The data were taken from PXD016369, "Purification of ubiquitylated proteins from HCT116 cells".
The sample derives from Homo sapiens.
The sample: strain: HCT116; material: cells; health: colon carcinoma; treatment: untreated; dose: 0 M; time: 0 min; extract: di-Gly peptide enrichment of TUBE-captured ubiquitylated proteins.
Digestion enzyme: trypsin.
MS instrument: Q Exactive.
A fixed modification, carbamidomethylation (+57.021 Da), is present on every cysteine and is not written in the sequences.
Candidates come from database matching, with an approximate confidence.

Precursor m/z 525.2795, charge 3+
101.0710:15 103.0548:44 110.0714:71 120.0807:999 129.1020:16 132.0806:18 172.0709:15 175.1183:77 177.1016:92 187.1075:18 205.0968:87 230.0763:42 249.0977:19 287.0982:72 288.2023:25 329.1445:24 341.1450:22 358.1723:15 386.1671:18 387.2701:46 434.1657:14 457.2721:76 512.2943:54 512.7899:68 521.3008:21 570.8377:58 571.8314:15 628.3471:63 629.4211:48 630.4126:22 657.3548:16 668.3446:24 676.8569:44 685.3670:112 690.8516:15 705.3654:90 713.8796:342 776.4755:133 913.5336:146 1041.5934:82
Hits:
1) FGNDVQHFK[GG]VLR [99%]
Modified residues: a diglycine remnant of ubiquitin on K9
Chemical formula: C71H108N22O19
Monoisotopic mass: 1572.8161 Da
Precursor error: +0.4 ppm
Intensity explained: 89%
Protein: Growth factor receptor-bound protein 2 (GRB2, P62993)
Location: 101-112
Precursor neutral mass: 1572.817 Da
Identified fragments:
mz,ion
101.0710,imm. Q
110.0714,imm. H
120.0807,imm. F
172.0709,internal GN
175.1183,y1+
177.1016,a2+
205.0968,b2+
230.0763,internal ND
287.0982,internal GND
288.2023,y2+
329.1445,internal NDV
386.1671,internal GNDV
387.2701,y3+
434.1657,b4+
457.2721,y6++
512.7899,y7-NH3++
521.3008,y7++
570.8377,y8++
628.3471,y9++
676.8569,y10-NH3++
685.3670,y10++
705.3654,y11-NH3++
713.8796,y11++
776.4755,y5+
913.5336,y6+
1041.5934,y7+